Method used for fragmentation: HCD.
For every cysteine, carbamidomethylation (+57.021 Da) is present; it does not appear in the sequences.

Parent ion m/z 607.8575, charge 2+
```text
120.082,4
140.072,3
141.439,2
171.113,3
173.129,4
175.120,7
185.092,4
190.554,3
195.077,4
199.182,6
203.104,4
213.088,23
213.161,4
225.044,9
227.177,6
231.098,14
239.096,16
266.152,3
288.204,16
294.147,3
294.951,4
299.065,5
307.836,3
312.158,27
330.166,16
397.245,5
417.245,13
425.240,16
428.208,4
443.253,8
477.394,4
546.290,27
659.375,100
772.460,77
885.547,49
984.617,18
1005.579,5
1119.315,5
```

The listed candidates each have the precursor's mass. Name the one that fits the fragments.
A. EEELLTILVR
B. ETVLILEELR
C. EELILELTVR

Answer: B

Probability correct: 99%
Peaks accounted for: y1 at 175.120, y2 at 288.204, y3 at 417.245, y4 at 546.290, y5 at 659.375, y6 at 772.460, y7 at 885.547, y8 at 984.617, b2 at 231.098, b3 at 330.166, b4 at 443.253, b2-H2O at 213.088, b3-H2O at 312.158, b4-H2O at 425.240, a2 at 203.104, internal-LI-CO at 199.182, internal-VL at 213.161, internal-LI at 227.177